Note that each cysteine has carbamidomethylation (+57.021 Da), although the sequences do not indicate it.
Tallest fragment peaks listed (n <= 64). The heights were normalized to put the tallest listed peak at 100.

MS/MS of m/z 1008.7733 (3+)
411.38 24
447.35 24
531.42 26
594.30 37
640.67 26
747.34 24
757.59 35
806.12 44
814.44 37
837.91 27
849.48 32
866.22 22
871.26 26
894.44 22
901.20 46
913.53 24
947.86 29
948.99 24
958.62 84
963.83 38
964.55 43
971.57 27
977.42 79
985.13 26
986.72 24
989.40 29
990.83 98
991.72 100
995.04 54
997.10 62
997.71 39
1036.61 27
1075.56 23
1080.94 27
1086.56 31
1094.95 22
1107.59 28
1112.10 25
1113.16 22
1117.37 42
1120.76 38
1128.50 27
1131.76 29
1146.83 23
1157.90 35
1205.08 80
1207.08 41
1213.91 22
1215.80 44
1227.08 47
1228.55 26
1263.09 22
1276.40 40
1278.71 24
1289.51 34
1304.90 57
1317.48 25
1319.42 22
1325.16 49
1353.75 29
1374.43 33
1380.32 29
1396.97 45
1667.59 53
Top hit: DPDAAYNSMFYSAAYSAAGLGSGYFAGSGR [90%]
Mods: none
Monoisotopic mass: 3023.3032 Da
Error: -1.7 ppm
Explained intensity: 30%
Bonds covered: 14 of 29
Precursor neutral mass: 3023.298 Da
Residues the ladder does not order: D1-N7, S8-Y15, S16-A17, G29-R30
Peak identities: y5 (447.35), y6 +F (594.30), y7 +Y (757.59), y8 +G (814.44), y9 +S (901.20), y10 +G (958.62), y12 +GL (1128.50), b7 (747.34), b15 (1667.59), b17(2+) +SA (913.53), b19(2+) +AG (977.42), b24(2+) (1215.80), b25(2+) +F (1289.51), b26(2+) +A (1325.16), b27(2+) +G (1353.75), b28(2+) +S (1396.97), b24-18(2+) (1207.08)

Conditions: Source organism: Verticillium longisporum. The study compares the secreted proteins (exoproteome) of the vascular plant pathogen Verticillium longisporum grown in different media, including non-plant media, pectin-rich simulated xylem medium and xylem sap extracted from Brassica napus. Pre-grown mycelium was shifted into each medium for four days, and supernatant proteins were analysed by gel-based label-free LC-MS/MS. Sample conditions: strain: Vl43; material: culture supernatant (exoproteome); medium: simulated xylem medium; time: 4 days in test medium after 4 days pre-culture. Proteins were subjected to digestion with trypsin. Mass spectrometer: LTQ Orbitrap Velos. Fragmentation method: CID. Fragment masses are of low resolution, good to about 0.5 m/z.